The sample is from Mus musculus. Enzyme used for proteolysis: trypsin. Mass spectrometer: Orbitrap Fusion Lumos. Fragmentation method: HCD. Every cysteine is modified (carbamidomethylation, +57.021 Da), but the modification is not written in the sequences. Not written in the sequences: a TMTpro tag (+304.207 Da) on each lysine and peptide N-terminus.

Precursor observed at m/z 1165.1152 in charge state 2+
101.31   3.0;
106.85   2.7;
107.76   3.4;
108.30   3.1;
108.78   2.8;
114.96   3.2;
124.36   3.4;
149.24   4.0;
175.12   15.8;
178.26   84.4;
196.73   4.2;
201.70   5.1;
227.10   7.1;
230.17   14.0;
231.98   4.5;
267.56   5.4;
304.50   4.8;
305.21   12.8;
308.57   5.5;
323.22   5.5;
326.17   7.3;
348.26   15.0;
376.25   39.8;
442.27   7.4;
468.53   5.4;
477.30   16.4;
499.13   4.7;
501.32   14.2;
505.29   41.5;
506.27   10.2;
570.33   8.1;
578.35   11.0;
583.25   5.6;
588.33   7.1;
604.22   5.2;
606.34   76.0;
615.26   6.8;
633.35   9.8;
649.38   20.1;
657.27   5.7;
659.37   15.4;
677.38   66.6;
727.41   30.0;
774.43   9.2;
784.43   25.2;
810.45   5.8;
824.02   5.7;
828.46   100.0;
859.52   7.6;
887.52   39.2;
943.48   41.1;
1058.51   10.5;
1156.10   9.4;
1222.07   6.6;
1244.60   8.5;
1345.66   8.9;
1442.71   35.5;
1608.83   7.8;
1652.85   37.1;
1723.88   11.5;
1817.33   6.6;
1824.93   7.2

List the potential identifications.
{"AETAPLPTSVDDTPEVLNR": 0.99}

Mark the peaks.
175.12 y1, 501.32 y4, 727.41 y6, 828.46 y7, 943.48 y8, 1058.51 y9, 1345.66 y12, 1442.71 y13, 1652.85 y15, 1723.88 y16, 1824.93 y17, 376.25 b1, 505.29 b2, 606.34 b3, 677.38 b4, 774.43 b5, 887.52 b6, 810.45 y7-H2O, 588.33 b3-H2O, 659.37 b4-H2O, 348.26 a1, 477.30 a2, 578.35 a3, 649.38 a4, 859.52 a6, 1156.10 precursor-H2O^2, 227.10 int. PE, 326.17 int. PEV, 615.26 int. PTSVDD, 305.21 intact tag